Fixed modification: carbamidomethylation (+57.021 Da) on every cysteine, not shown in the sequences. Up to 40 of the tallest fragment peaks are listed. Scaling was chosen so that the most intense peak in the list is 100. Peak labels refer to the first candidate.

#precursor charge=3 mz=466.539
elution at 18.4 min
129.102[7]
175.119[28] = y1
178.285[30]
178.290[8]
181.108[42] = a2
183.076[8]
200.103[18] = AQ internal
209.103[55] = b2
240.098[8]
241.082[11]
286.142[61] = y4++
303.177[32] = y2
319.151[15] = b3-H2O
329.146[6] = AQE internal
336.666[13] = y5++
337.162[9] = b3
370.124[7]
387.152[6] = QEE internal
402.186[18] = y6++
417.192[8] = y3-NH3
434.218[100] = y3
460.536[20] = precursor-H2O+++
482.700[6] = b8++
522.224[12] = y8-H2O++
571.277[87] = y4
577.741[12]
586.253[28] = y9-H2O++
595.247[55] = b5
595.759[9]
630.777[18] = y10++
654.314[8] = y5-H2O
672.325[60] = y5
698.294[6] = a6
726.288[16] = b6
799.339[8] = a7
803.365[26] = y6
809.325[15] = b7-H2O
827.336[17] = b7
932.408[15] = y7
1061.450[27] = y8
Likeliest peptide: HAQEEMTHMQR (confident)
Elemental formula: C55H88N20O19S2
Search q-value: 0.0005
Source protein: Bacterial non-heme ferritin (ftnA, P0A9A0)
Protein positions: 46-56
Protein's organism: Escherichia coli
Neutral mass: 1396.595 Da

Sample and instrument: Biological source: Escherichia coli. Sample conditions: run type: fraction series; strain: K12; material: affinity pull-down eluate from cell lysate; genotype: SPA-tagged rpoB; treatment: anti-FLAG pull-down, bait RpoB; extract: sulfo-SDA crosslinked tryptic peptides, peptide size exclusion fraction; fraction: SEC fraction 11. Peptides were generated by digestion with trypsin. The peptides were measured on Orbitrap Fusion Lumos.